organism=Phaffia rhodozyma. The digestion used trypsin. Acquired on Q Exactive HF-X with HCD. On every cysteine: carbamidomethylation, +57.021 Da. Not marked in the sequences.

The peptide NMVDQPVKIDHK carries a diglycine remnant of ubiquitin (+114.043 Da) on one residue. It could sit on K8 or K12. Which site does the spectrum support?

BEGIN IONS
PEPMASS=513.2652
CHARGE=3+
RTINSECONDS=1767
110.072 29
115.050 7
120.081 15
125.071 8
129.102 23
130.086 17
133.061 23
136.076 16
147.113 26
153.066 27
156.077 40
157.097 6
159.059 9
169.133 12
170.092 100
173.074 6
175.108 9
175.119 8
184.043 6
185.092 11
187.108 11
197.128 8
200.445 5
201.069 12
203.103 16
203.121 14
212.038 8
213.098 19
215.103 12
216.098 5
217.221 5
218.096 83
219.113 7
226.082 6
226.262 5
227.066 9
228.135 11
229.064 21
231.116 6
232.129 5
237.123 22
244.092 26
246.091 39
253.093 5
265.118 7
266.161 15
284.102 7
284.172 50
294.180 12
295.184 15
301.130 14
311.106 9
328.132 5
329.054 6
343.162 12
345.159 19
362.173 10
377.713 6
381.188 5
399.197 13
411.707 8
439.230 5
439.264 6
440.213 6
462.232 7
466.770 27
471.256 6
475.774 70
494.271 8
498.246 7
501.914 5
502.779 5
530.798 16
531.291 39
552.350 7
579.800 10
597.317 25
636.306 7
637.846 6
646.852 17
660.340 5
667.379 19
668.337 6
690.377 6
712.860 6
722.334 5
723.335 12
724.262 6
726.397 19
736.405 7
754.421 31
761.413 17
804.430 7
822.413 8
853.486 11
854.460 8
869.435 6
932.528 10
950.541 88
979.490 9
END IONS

It is on K8, making the peptide NMVDQPVK[GG]IDHK. A modification at K8 accounts for y1+ at 147.113, y2+ at 284.172 and y3+ at 399.197, whereas one at K12 does not.

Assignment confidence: 0.99
Fragment matches: 950.541 -> y7+, 218.096 -> a2+, 475.774 -> y7++, 284.172 -> y2+, 531.291 -> y8-NH3++, 246.091 -> b2+, 754.421 -> y5+, 110.072 -> Imm-H, 466.770 -> y7-H2O++, 147.113 -> y1+, 244.092 -> internal DQ, 597.317 -> y9++, 129.102 -> y1-H2O+, 229.064 -> b2-NH3+, 345.159 -> b3+, 667.379 -> internal PVK[GG]ID, 130.086 -> y1-NH3+, 646.852 -> y10++, 530.798 -> y8-H2O++, 266.161 -> y2-H2O+, 203.121 -> internal MV-CO, 399.197 -> y3+, 169.133 -> internal PV-CO, 215.103 -> internal VD, 343.162 -> internal VDQ, 187.108 -> internal VD-CO, 853.486 -> y6+, 932.528 -> y7-H2O+, 494.271 -> y4-H2O+, 197.128 -> internal PV, 804.430 -> internal PVK[GG]IDH, 552.350 -> internal PVK[GG]I, 736.405 -> y5-H2O+, 231.116 -> internal MV, 440.213 -> internal VDQP, 439.264 -> internal PVK[GG], 637.846 -> y10-H2O++, 471.256 -> internal K[GG]ID, 377.713 -> y5++, 216.098 -> internal DQ-CO, 381.188 -> y3-H2O+, 253.093 -> internal DH, 328.132 -> b3-NH3+